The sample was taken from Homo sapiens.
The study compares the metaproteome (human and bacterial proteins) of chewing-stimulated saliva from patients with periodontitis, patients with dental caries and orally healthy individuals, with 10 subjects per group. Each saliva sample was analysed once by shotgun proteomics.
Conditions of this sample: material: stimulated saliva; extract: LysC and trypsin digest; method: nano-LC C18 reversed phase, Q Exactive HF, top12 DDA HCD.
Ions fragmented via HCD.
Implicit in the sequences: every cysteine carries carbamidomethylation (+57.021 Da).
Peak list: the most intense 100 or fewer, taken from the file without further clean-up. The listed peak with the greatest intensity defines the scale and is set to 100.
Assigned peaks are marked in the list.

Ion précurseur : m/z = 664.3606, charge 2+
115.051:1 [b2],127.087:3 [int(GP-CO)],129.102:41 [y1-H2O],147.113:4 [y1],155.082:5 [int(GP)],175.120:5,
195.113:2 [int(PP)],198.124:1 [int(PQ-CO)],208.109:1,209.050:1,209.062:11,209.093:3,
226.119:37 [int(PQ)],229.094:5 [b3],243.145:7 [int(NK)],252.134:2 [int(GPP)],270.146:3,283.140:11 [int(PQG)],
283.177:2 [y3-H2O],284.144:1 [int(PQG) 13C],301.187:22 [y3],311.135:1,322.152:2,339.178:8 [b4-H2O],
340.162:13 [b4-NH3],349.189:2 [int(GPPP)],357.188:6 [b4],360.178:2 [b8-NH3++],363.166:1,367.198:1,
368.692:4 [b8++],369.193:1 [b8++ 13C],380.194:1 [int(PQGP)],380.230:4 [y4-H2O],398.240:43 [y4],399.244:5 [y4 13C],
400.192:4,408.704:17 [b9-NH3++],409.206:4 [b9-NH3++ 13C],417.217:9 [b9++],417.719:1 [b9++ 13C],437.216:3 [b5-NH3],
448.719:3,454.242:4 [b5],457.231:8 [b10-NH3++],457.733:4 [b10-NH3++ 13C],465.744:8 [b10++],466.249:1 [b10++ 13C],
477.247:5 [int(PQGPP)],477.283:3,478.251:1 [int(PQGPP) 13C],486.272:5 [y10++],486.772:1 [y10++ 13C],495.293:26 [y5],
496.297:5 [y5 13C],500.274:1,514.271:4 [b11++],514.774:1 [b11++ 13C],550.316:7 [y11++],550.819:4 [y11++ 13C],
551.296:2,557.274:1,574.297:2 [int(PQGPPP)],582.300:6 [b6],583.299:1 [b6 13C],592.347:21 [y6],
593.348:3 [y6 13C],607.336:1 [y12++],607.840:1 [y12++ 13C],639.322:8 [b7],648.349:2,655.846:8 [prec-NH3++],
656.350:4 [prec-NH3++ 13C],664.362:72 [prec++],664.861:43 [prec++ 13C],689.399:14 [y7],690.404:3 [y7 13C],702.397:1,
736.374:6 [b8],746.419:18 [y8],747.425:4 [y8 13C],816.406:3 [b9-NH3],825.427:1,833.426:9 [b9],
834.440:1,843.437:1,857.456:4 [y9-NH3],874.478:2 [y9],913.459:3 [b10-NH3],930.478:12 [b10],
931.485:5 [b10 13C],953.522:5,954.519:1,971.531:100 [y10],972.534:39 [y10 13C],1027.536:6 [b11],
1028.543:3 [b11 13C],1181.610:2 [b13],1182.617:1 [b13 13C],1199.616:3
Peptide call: GGNKPQGPPPPPGK
Confidence: 99%
PTMs: none; Chemical formula: C59H94N18O17; Monoisotopic mass: 1326.7044 Da; Matched intensity: 92%; Bonds covered: 11 of 13; Neutral mass: 1326.707 Da